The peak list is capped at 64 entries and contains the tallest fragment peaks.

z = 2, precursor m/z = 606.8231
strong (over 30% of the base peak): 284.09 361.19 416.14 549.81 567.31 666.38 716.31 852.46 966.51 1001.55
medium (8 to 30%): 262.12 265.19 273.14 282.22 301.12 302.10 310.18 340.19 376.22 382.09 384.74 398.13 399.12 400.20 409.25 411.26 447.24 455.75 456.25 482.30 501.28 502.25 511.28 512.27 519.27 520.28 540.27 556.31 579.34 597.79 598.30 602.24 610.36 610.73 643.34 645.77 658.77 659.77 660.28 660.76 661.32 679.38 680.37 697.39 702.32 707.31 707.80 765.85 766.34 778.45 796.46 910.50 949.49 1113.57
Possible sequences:
- VFNWVGTVYK | very high, 99%
Chemical formula: C60H85N13O14 | Calculated monoisotopic mass: 1211.6339 Da | Precursor error: -1.9 ppm | Intensity explained: 31% | Cleavages seen: 7 of 9 | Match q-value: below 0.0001 | Precursor neutral mass: 1211.632 Da | Stretches of unproven order: G6-T7, Y9-K10
Ions assigned:
y(2): 310.18
b(3): 361.19
internal-NWV: 400.20
y(3): 409.25
y(5): 567.31
y(6): 666.38
y(7): 852.46
y(8): 966.51
y(9): 1113.57

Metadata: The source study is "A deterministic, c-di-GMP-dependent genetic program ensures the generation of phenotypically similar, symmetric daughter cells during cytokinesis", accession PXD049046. Source organism: Myxococcus xanthus. Sample conditions: material: cells; treatment: biotin 100 µM and cephalexin 35 µg/ml; time: 4 h; medium: 1% CTT liquid medium; extract: streptavidin enrichment of biotinylated proteins, on-bead tryptic digest. The enzyme used for digestion was trypsin. MS instrument: Orbitrap Exploris 480 | fragmentation: HCD.